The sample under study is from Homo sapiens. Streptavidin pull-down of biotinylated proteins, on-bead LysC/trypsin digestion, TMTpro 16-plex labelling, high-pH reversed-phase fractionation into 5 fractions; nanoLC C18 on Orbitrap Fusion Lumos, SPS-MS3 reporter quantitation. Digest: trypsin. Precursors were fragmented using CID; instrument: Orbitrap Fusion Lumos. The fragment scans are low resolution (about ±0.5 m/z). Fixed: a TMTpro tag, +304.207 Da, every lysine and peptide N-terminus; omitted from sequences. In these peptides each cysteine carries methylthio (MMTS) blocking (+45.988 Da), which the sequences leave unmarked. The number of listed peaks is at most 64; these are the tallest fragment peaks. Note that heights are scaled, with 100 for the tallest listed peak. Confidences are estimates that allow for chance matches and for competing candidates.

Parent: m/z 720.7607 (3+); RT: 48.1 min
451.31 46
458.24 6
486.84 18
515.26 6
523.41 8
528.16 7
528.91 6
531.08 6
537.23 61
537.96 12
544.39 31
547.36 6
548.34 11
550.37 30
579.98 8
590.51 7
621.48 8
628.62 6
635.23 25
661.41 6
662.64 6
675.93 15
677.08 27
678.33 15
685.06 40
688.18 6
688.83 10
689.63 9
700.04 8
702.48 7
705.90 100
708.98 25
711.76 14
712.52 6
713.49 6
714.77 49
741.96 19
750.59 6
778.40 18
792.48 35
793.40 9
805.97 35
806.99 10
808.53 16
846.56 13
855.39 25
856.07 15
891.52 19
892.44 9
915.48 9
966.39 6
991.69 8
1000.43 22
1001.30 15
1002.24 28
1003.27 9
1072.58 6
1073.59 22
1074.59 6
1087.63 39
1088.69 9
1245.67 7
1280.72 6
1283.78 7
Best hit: TGTITHGTPVVNQVK
Certainty: very strong
PTMs: only the fixed ones | Calculated mass: 2159.2559 Da | Precursor error: +2.0 ppm | Bonds covered: 9 of 14 | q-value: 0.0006 | Source protein: Copper-transporting ATPase 1 (ATP7A, Q04656) | Order taken from the database: T1-T5, P9-V10
Peak labels: {"451.31": "y1", "458.24": "b6²⁺", "486.84": "b7²⁺", "537.23": "b8²⁺", "544.39": "y7²⁺", "550.37": "y2", "635.23": "b10²⁺", "661.41": "y3-NH3", "675.93": "b11-H2O²⁺", "678.33": "y3", "685.06": "b11²⁺", "714.77": "prec-H2O³⁺", "741.96": "b12²⁺", "778.40": "b5", "792.48": "y4", "793.40": "y4 M+1", "805.97": "b13²⁺", "846.56": "b14-H2O²⁺", "855.39": "b14²⁺", "891.52": "y5", "892.44": "y5 M+1", "915.48": "b6", "1073.59": "b8", "1074.59": "b8 M+1", "1087.63": "y7", "1088.69": "y7 M+1", "1245.67": "y9"}